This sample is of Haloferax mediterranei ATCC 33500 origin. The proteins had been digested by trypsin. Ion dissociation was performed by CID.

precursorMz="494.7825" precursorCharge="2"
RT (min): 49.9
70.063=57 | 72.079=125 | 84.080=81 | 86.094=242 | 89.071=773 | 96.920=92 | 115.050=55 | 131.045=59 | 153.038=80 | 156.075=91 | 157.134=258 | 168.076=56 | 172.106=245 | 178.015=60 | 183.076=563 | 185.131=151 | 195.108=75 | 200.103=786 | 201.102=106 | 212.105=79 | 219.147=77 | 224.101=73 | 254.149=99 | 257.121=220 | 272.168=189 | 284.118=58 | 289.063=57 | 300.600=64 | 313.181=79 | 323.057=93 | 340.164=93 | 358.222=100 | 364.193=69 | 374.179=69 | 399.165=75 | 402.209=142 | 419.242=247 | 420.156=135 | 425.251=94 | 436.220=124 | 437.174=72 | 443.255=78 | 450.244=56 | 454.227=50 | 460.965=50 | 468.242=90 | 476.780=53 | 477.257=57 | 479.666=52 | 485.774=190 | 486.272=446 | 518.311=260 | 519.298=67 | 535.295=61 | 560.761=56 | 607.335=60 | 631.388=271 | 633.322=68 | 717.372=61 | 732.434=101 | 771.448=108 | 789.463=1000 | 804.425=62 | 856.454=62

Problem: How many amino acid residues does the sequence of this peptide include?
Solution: The peptide has 9 residues.

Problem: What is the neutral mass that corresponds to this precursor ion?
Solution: A neutral mass of 987.550 Da follows from (m/z − 1.00728) × 2.

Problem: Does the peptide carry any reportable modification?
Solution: No, nothing to report.

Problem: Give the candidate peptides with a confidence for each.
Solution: AQGTLVFPR
Estimated probability: 0.99
Competing matches: none found

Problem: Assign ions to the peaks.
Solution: 272.168 is y2 | 419.242 is y3 | 518.311 is y4 | 631.388 is y5 | 732.434 is y6 | 789.463 is y7 | 200.103 is b2 | 257.121 is b3 | 402.209 is y3-NH3 | 771.448 is y7-H2O | 183.076 is b2-NH3 | 340.164 is b4-H2O | 454.227 is b5-NH3 | 172.106 is a2 | 485.774 is p-H2O++ | 486.272 is p-NH3++ | 70.063 is immonium P | 72.079 is immonium V | 86.094 is immonium L/I

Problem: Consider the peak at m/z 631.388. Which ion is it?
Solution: Identity of m/z 631.388: y5 - the last 5 residues (LVFPR), charge 1+.

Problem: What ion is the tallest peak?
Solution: m/z 789.463 represents y7, namely the last 7 residues (GTLVFPR), charge 1+.

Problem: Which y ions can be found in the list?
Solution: y2, y3, y4, y5, y6 and y7.

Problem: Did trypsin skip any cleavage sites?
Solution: The peptide contains none.